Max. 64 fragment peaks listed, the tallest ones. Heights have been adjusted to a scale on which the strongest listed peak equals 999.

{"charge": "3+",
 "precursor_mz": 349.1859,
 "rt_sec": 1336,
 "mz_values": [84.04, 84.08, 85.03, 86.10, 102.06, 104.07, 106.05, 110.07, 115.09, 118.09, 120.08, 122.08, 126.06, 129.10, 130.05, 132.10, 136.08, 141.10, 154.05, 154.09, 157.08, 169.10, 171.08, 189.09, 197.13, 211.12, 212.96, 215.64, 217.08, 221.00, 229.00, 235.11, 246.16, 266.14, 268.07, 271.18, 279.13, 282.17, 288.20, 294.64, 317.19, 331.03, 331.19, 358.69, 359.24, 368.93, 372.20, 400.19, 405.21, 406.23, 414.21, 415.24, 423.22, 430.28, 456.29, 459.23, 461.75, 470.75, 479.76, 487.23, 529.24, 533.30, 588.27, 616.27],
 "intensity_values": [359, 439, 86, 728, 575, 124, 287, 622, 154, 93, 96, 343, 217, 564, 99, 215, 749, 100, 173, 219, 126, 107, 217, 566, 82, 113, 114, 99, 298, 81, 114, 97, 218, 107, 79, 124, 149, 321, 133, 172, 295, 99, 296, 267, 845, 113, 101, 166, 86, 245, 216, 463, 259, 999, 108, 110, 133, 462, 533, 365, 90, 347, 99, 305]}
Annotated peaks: 132.10 is y(1) | 288.20 is y(2) | 359.24 is y(3) | 430.28 is y(4) | 215.64 is y(4)^2+ | 415.24 is y(8)^2+ | 479.76 is y(9)^2+ | 217.08 is b(2) | 487.23 is b(5) | 616.27 is b(6) | 271.18 is y(2)-NH3 | 406.23 is y(8)-H2O^2+ | 470.75 is y(9)-H2O^2+ | 235.11 is b(5)-H2O^2+ | 189.09 is a(2) | 459.23 is a(5) | 588.27 is a(6) | 400.19 is int ERGG | 84.04 is imm E-H2O | 86.10 is imm L/I | 102.06 is imm E
Proposed peptides:
1) SERGGEAARL: 0.99
Cleavages seen: 7 of 9
From protein: Transcription intermediary factor 1-alpha (TRIM24, O15164)
Position in protein: 41-50
Taxon: Homo sapiens
Precursor neutral mass: 1044.536 Da
Stretches of unproven order: R3-G5

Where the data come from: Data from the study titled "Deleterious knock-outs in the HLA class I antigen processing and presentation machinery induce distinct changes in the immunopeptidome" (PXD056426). Origin (species): Homo sapiens. Sample details: strain: HAP1; material: cultured cells; extract: HLA class I immunopeptides (W6/32 immunoprecipitation). The peptides went into the measurement without being digested by a protease. Acquisition: HCD on Q Exactive HF.